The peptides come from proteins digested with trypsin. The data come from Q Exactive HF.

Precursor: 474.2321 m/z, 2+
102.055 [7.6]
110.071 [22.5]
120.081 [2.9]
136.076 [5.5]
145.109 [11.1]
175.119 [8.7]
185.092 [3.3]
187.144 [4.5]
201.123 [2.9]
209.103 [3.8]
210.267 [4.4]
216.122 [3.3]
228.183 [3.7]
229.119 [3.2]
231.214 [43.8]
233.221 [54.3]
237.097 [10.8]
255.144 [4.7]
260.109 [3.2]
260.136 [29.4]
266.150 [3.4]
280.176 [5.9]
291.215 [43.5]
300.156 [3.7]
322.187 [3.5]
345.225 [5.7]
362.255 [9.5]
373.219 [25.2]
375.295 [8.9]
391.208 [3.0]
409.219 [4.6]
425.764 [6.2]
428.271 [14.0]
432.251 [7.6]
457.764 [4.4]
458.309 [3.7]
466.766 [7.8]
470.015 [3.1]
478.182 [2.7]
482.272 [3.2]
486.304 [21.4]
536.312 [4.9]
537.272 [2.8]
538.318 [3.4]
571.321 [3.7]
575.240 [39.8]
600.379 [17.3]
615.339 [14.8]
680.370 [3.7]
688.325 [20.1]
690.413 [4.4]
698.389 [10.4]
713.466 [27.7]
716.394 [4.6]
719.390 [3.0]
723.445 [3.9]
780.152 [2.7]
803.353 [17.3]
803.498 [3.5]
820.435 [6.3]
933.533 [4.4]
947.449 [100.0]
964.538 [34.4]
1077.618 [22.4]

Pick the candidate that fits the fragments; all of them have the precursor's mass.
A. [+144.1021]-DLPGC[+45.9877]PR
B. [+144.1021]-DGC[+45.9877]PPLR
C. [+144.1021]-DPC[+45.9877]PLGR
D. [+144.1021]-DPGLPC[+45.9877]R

A = [+144.1021]-DLPGC[+45.9877]PR.

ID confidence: fairly confident
Identified fragments: 145.11 = tag ion; 175.12 = y1; 255.14 = y2-NH3; 260.14 = b1; 345.23 = a2; 373.22 = b2; 478.18 = y4; 575.24 = y5; 688.33 = y6; 947.45 = parent